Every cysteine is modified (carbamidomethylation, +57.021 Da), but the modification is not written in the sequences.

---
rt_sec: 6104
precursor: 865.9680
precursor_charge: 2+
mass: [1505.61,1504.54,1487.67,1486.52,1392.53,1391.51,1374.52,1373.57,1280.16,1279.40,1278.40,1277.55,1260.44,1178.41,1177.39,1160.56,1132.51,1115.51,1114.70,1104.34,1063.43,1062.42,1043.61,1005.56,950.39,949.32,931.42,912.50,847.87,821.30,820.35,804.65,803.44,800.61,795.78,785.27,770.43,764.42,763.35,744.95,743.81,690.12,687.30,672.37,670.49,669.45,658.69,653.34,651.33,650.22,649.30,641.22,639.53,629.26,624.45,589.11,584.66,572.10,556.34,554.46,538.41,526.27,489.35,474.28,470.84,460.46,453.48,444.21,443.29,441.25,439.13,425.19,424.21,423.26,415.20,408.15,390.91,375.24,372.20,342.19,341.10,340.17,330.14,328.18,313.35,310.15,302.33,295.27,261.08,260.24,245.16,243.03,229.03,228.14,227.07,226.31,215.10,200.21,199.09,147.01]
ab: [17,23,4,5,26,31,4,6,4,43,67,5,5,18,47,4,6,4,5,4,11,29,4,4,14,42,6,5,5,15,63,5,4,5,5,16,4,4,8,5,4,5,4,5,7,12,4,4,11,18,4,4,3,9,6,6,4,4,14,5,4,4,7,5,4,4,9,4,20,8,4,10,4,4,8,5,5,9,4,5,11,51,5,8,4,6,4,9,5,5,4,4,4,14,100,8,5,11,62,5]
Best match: LIILTDIEGLCN[+0.9840]DIK
How sure: 95%
Alternatives: n/a
Mods: deamidation on N12; Formula: C76H131N17O26S; Calculated monoisotopic mass: 1729.9172 Da; Precursor error: +2.5 ppm; Intensity explained: 65%; From protein: Acetylglutamate kinase (argB, D6GTX9); Position in protein: 199-213; Protein's organism: Filifactor alocis; Neutral mass: 1729.921 Da; Order taken from the database: C11-N12
Fragment annotation:
| m/z | ion |
|---|---|
| 147.01 | y1 |
| 199.09 | a2 |
| 227.07 | b2 |
| 243.03 | y2-NH3 |
| 260.24 | y2 |
| 340.17 | b3 |
| 375.24 | y3 |
| 425.19 | a4 |
| 526.27 | a5 |
| 650.22 | y5 |
| 669.45 | b6 |
| 670.49 | b6 M+1 |
| 763.35 | y6 |
| 820.35 | y7 |
| 821.30 | y7 M+1 |
| 931.42 | y8-H2O |
| 949.32 | y8 |
| 950.39 | y8 M+1 |
| 1062.42 | y9 |
| 1063.43 | y9 M+1 |
| 1177.39 | y10 |
| 1178.41 | y10 M+1 |
| 1260.44 | y11-H2O |
| 1278.40 | y11 |
| 1279.40 | y11 M+1 |
| 1373.57 | y12-H2O |
| 1391.51 | y12 |
| 1392.53 | y12 M+1 |
| 1504.54 | y13 |
| 1505.61 | y13 M+1 |

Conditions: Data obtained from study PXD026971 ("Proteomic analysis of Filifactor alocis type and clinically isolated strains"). Derived from Filifactor alocis. Sample details: material: cells; medium: fastidious anaerobe agar; time: 3 days; extract: tryptic digest (PreOmics iST). Digestion: trypsin. Mass spectrometer Orbitrap Fusion, fragmentation HCD. Fragment masses are of low resolution, good to about 0.5 m/z.